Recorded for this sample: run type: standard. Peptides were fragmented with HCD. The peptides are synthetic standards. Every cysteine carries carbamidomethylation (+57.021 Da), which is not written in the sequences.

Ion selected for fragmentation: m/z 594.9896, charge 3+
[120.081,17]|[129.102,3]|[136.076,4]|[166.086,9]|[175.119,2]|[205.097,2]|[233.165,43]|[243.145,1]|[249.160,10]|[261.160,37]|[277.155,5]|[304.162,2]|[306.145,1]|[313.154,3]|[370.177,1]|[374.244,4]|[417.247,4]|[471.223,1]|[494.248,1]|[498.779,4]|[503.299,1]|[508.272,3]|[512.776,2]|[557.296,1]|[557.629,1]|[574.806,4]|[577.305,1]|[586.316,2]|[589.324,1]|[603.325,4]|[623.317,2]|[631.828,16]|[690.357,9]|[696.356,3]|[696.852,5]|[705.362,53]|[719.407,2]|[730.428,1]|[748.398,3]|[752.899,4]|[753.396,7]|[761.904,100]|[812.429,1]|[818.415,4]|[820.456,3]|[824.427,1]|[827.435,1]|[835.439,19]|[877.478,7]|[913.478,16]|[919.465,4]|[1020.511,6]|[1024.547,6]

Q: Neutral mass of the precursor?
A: 1781.947 Da, calculated as (m/z − 1.00728) × 3.

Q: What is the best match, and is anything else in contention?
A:
* LFIFNKTTQSWIER [0.99]

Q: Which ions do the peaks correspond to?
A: y1 (175.119), y2 (304.162), y3 (417.247), y4 (603.325), y5 (690.357), y6 (818.415), y7 (919.465), y8 (1020.511), y9^2+ (574.806), y10^2+ (631.828), y11^2+ (705.362), y12^2+ (761.904), y12^3+ (508.272), y13^2+ (835.439), y13^3+ (557.296), b2 (261.160), b3 (374.244), y10-NH3^2+ (623.317), y11-H2O^2+ (696.356), y11-NH3^2+ (696.852), y12-H2O^2+ (752.899), y12-NH3^2+ (753.396), b4-H2O (503.299), a2 (233.165), NK internal (243.145), immonium F (120.081), y13^3+ M+1 (557.629)